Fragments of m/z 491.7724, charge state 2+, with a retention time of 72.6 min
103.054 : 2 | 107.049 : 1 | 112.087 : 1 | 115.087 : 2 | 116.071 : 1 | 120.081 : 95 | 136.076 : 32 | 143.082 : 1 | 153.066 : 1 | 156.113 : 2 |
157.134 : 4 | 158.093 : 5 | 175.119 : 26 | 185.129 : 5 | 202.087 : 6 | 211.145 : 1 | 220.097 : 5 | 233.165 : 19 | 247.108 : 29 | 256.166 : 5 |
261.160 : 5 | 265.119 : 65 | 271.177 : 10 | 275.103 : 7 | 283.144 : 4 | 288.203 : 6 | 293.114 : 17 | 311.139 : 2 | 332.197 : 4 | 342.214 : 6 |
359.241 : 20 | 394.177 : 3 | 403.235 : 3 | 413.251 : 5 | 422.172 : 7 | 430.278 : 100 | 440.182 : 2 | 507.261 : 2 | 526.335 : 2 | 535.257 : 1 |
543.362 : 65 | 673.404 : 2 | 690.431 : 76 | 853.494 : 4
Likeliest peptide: EYFIAALR
Confidence: near certain, 99%
Modified residues: none; Theoretical neutral mass: 981.5284 Da; Bonds covered: 7 of 7; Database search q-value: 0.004; Protein match: Mitochondrial antiviral-signaling protein (MAVS, Q7Z434); Protein positions: 70-77; Cleavage: one end was not made by the enzyme
Fragment annotation: imm(R-17) at 112.087 | int. AA-28 at 115.087 | imm(F) at 120.081 | imm(Y) at 136.076 | int. AA at 143.082 | int. IA-28 at 157.134 | y1-17 at 158.093 | y1 at 175.119 | int. IA at 185.129 | int. FI-28 at 233.165 | int. IAA at 256.166 | int. FI at 261.160 | a2 at 265.119 | y2-17 at 271.177 | b2-18 at 275.103 | int. YF-28 at 283.144 | y2 at 288.203 | b2 at 293.114 | int. YF at 311.139 | int. FIA at 332.197 | y3-17 at 342.214 | y3 at 359.241 | int. FIAA at 403.235 | y4-17 at 413.251 | b3-18 at 422.172 | y4 at 430.278 | b3 at 440.182 | y5-17 at 526.335 | b4-18 at 535.257 | y5 at 543.362 | y6-17 at 673.404 | y6 at 690.431 | y7 at 853.494

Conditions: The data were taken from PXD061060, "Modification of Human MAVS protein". Organism: Homo sapiens. Conditions of this sample: strain: HEK293; material: immunoprecipitated MAVS protein gel band; genotype: MAVS overexpression (plasmid transfection); time: 24 h after transfection; extract: MAVS immunoprecipitation, in-gel trypsin digest. Proteolysis: trypsin. Spectra from Orbitrap Exploris 480, fragmentation method HCD.